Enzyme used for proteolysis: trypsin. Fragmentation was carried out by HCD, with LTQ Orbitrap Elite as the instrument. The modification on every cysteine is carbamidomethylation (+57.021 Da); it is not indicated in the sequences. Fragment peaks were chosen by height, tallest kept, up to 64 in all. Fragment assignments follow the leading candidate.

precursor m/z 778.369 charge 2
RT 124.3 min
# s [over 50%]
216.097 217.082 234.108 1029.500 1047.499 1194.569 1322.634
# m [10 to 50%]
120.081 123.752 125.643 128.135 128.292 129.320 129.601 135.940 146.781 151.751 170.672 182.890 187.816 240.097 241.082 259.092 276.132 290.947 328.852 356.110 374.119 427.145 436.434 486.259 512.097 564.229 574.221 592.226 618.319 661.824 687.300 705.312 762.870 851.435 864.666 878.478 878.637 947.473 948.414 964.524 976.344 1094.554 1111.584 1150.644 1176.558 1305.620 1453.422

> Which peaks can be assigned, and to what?
- y2+, 234.108
- y7+, 851.435
- y8+, 964.524
- y9+, 1111.584
- b2+, 259.092
- b3+, 374.119
- b5+, 592.226
- b6+, 705.312
- b8+, 948.414
- b9+, 1047.499
- b10+, 1194.569
- b11+, 1322.634
- b11++, 661.824
- y2-H2O+, 216.097
- y2-NH3+, 217.082
- y8-NH3+, 947.473
- y9-NH3+, 1094.554
- b2-H2O+, 241.082
- b3-H2O+, 356.110
- b4-H2O+, 427.145
- b5-H2O+, 574.221
- b6-H2O+, 687.300
- b9-H2O+, 1029.500
- b10-H2O+, 1176.558
- b11-NH3+, 1305.620
- a5+, 564.229
- int(FQ), 276.132
- F immonium, 120.081

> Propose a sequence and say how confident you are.
1. EEDAFLKDVFQQS | 99%

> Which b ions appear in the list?
b2, b3, b5, b6, b8, b9, b10 and b11.